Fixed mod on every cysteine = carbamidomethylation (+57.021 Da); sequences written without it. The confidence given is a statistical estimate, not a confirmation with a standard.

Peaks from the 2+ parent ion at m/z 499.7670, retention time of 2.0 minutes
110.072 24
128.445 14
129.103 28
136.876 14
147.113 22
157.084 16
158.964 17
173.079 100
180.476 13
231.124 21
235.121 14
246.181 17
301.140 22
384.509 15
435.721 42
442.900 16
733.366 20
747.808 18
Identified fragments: [(147.11, "y1"), (246.18, "y2"), (733.37, "y7"), (435.72, "y8^2"), (129.10, "y1-H2O"), (110.07, "Imm-H")]
Likeliest peptide: KHGDVSEVK
Certainty: 0.99
Chemical formula: C42H71N13O15
Precursor error: +0.2 ppm
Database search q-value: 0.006
From protein: Complement C3 isoform X1 (LOC106564830, A0A1S3L7F1)
Protein positions: 1511-1519
Neutral mass: 997.519 Da
Residues whose order the peaks leave open: G3-E7

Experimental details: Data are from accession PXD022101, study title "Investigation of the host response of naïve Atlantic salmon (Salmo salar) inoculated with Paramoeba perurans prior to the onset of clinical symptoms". Origin (species): Salmo salar. Sample conditions: material: blood serum. The protease used was trypsin. The mass spectrometer used was Q Exactive, with HCD as the fragmentation method.